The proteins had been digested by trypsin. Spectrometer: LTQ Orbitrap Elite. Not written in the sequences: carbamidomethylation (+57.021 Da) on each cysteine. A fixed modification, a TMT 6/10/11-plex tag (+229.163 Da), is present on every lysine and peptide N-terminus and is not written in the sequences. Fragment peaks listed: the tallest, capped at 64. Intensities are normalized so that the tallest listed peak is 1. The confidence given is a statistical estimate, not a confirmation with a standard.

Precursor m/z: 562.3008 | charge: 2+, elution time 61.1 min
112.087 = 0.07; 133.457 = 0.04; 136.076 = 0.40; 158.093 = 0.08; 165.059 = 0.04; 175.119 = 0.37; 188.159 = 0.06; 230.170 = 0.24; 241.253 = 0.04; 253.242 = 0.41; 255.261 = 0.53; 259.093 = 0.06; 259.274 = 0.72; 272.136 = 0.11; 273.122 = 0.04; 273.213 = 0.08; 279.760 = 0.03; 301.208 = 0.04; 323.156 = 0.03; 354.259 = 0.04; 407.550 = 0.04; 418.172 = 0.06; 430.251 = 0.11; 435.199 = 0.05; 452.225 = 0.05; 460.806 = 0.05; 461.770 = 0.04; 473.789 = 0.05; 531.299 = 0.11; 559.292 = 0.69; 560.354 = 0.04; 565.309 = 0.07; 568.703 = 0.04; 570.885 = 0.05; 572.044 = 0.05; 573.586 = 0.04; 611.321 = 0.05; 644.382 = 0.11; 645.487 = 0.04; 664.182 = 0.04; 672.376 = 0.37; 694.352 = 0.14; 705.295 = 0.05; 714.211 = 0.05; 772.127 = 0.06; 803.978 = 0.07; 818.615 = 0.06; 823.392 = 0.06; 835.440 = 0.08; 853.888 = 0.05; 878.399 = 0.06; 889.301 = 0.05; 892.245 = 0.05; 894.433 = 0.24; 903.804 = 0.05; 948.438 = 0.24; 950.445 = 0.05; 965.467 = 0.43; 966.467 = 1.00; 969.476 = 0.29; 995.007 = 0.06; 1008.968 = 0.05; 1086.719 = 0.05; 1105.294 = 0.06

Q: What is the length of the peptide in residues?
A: It contains 7 residues.

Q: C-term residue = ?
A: The residue is arginine (R).

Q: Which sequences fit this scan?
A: AEEIYNR
Conf.: 99%

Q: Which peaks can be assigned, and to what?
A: y1 at 175.119; y3 at 452.225; y4 at 565.309; y5 at 694.352; y6 at 823.392; b1 at 301.208; b2 at 430.251; b3 at 559.292; b4 at 672.376; b5 at 835.440; y1-NH3 at 158.093; y2-NH3 at 272.136; y3-NH3 at 435.199; a1 at 273.213; a3 at 531.299; a4 at 644.382; Imm-R-NH3 at 112.087; Imm-Y at 136.076; tag ion at 230.170

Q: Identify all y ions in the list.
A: y1, y3, y4, y5 and y6.

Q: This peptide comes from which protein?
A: Uncharacterized protein (MGAL_10B029697, A0A8B6GZK4), residues 378 to 384.

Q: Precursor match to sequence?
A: Compared with the calculated m/z (562.3009), the error amounts to -0.2 ppm.